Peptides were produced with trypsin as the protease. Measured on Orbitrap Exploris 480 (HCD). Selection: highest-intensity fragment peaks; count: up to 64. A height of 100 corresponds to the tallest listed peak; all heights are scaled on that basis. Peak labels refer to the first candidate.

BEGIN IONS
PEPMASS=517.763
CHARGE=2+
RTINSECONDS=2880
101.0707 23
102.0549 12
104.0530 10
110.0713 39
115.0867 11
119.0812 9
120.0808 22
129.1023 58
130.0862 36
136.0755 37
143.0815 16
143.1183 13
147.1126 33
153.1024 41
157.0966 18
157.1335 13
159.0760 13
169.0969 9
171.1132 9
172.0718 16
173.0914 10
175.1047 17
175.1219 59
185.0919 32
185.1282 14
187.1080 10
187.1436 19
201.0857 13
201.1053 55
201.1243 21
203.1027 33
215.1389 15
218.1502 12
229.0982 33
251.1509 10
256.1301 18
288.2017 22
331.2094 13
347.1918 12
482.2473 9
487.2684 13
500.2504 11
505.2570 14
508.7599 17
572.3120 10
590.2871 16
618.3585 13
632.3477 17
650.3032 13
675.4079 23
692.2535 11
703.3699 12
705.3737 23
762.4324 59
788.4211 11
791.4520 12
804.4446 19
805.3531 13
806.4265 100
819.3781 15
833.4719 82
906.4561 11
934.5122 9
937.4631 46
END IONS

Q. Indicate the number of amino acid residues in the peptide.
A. It contains 10 residues.

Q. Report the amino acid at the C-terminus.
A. Lysine [K].

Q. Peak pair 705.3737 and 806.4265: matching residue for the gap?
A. Spacing 101.0528 -> threonine (T), residue mass 101.0477.

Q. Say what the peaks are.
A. 147.1126 = y(1) +K; 218.1502 = y(2) +A; 505.2570 = y(5) +SEA; 705.3737 = y(7) +SL; 806.4265 = y(8) +T; 937.4631 = y(9) +M; 229.0982 = b(2) +PM; 129.1023 = y(1)-18; 130.0862 = y(1)-17; 201.1243 = y(2)-17; 788.4211 = y(8)-18; 201.1053 = a(2); 508.7599 = precursor-18(2+); 102.0549 = immonium E; 104.0530 = immonium M

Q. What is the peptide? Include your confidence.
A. {"PMTSLSEAAK": 0.99}

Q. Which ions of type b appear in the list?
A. b2.